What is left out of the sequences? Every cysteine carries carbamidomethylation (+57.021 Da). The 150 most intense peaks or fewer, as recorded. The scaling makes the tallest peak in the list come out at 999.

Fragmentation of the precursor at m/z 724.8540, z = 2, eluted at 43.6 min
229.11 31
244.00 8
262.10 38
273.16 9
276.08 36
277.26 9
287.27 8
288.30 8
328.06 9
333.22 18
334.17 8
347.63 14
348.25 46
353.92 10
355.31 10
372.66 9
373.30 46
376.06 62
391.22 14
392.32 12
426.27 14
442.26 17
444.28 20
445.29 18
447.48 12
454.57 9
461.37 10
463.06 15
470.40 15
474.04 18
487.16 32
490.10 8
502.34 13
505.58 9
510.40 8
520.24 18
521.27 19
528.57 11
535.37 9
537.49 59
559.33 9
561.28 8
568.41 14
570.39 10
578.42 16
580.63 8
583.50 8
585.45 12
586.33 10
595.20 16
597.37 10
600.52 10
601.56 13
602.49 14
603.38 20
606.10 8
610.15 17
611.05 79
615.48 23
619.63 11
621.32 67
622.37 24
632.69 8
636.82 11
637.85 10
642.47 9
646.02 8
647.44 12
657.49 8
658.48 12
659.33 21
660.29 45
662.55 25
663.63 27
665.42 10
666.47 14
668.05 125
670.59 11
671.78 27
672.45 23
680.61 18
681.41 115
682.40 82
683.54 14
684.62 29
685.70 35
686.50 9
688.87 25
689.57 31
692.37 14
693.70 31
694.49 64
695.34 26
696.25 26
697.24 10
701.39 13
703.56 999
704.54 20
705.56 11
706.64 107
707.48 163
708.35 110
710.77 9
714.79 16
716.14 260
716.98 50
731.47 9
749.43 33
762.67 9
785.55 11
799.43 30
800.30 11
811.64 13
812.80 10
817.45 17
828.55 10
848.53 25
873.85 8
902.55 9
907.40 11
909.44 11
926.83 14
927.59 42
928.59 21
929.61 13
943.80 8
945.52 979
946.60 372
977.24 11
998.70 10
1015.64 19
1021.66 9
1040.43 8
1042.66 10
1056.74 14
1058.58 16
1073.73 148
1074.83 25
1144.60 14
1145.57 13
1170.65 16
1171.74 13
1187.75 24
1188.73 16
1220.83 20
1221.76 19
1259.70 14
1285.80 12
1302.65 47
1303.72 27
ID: (+43.01)-ANFKPVQTEEDK
Confidence: 90%
Elemental formula: C62H97N17O23 | Error: -0.6 ppm | Source protein: Asparagine synthetase [glutamine-hydrolyzing] 1 (asnB, P54420) | Precursor neutral mass: 1447.693 Da
Fragment assignments: 229.11: b2+, 262.10: y2+, 348.25: a3+, 373.30: y3-H2O+, 376.06: b3+, 487.16: b4-NH3+, 537.49: y9++, 611.05: y10++, 621.32: y5+, 622.37: y5+ 13C, 668.05: y11++, 672.45: a6+, 716.14: precursor-H2O++, 749.43: y6+, 848.53: y7+, 927.59: y8-H2O+, 945.52: y8+, 946.60: y8+ 13C, 1073.73: y9+, 1074.83: y9+ 13C, 1187.75: b10+, 1188.73: b10+ 13C, 1302.65: b11+, 1303.72: b11+ 13C

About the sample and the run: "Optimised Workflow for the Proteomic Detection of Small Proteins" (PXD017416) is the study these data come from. The sample was prepared from Bacillus subtilis subsp. subtilis str. 168. Sample details: strain: 168 trp+; material: cells; extract: Lys-C digest; method: LTQ Orbitrap Elite, CID. Fragmentation method: CID. Fragment tolerance: 0.5 m/z.